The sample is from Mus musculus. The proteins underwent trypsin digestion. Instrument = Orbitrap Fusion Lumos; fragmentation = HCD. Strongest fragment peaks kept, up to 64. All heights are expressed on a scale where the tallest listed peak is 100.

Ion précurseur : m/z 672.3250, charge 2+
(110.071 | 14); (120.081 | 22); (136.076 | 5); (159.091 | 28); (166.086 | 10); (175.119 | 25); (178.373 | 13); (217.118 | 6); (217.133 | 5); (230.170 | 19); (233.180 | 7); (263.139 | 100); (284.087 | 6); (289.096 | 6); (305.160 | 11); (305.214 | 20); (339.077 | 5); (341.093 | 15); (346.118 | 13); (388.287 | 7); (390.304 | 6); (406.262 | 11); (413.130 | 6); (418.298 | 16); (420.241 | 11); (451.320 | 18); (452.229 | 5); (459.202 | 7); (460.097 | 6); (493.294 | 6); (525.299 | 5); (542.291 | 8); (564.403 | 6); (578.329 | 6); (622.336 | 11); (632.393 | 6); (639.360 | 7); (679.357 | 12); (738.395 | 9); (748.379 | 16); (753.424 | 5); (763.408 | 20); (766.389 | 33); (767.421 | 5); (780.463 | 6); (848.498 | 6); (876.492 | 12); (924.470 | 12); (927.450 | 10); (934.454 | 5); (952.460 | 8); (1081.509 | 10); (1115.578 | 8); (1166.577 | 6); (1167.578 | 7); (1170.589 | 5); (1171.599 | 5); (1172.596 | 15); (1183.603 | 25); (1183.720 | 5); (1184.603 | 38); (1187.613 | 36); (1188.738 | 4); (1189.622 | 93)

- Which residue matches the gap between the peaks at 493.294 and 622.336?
  The separation is 129.042, consistent with glutamate (E) at residue mass 129.043.

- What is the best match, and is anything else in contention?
  (tmtpro)-TSEGSWEPF
ID confidence: very high
Also possible: none

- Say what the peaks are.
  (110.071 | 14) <unassigned>; (120.081 | 22) <Imm-F>; (136.076 | 5) <unassigned>; (159.091 | 28) <Imm-W>; (166.086 | 10) <y1+>; (175.119 | 25) <unassigned>; (178.373 | 13) <unassigned>; (217.118 | 6) <unassigned>; (217.133 | 5) <unassigned>; (230.170 | 19) <unassigned>; (233.180 | 7) <unassigned>; (263.139 | 100) <y2+>; (284.087 | 6) <unassigned>; (289.096 | 6) <unassigned>; (305.160 | 11) <unassigned>; (305.214 | 20) <tag ion>; (339.077 | 5) <unassigned>; (341.093 | 15) <unassigned>; (346.118 | 13) <unassigned>; (388.287 | 7) <unassigned>; (390.304 | 6) <unassigned>; (406.262 | 11) <b1+>; (413.130 | 6) <unassigned>; (418.298 | 16) <unassigned>; (420.241 | 11) <unassigned>; (451.320 | 18) <unassigned>; (452.229 | 5) <unassigned>; (459.202 | 7) <unassigned>; (460.097 | 6) <unassigned>; (493.294 | 6) <b2+>; (525.299 | 5) <unassigned>; (542.291 | 8) <unassigned>; (564.403 | 6) <unassigned>; (578.329 | 6) <unassigned>; (622.336 | 11) <b3+>; (632.393 | 6) <unassigned>; (639.360 | 7) <unassigned>; (679.357 | 12) <b4+>; (738.395 | 9) <a5+>; (748.379 | 16) <b5-H2O+>; (753.424 | 5) <unassigned>; (763.408 | 20) <unassigned>; (766.389 | 33) <b5+>; (767.421 | 5) <unassigned>; (780.463 | 6) <unassigned>; (848.498 | 6) <unassigned>; (876.492 | 12) <unassigned>; (924.470 | 12) <a6+>; (927.450 | 10) <unassigned>; (934.454 | 5) <b6-H2O+>; (952.460 | 8) <b6+>; (1081.509 | 10) <b7+>; (1115.578 | 8) <unassigned>; (1166.577 | 6) <unassigned>; (1167.578 | 7) <unassigned>; (1170.589 | 5) <unassigned>; (1171.599 | 5) <unassigned>; (1172.596 | 15) <unassigned>; (1183.603 | 25) <unassigned>; (1183.720 | 5) <unassigned>; (1184.603 | 38) <unassigned>; (1187.613 | 36) <unassigned>; (1188.738 | 4) <unassigned>; (1189.622 | 93) <unassigned>

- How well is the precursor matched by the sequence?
  The calculated m/z equals 672.3256; accordingly, the error equals -0.8 ppm.

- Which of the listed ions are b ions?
  b1, b2, b3, b4, b5, b6 and b7.

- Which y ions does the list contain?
  y1 and y2.